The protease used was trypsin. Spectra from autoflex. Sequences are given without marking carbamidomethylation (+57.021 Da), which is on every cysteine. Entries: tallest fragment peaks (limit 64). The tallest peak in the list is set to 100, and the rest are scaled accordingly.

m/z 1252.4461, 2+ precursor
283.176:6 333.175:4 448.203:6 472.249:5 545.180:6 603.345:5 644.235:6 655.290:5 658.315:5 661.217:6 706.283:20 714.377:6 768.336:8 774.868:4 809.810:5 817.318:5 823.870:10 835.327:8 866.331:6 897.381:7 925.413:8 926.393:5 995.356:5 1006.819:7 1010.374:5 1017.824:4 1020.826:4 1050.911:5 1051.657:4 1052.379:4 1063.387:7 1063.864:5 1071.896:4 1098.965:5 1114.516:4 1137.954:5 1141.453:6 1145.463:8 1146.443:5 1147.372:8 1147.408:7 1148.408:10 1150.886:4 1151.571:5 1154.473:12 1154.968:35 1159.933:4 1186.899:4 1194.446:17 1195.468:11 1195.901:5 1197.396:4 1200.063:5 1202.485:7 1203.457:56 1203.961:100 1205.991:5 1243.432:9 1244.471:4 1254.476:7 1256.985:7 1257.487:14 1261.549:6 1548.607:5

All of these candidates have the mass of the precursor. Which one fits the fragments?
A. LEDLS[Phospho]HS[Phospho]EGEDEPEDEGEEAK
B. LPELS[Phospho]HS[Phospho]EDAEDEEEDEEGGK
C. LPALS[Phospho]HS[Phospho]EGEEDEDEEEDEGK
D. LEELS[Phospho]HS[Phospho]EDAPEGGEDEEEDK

C, which is LPALS[Phospho]HS[Phospho]EGEEDEDEEEDEGK. Per candidate, the matched b and y ions number 1 for A, 3 for B, 9 for C and 2 for D.

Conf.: 0.99
Assignments:
333.175 → y3
448.203 → y4
706.283 → y6
835.327 → y7
1147.372 → y19++
1195.901 → y20++
995.356 → b8
1052.379 → b9
1150.886 → b19++
817.318 → y7-H2O
1186.899 → y20-H2O++
768.336 → b7-H3PO4
897.381 → b8-H3PO4
1203.457 → p-H3PO4++
1243.432 → p-H2O++
1203.961 → p-H3PO4++ iso1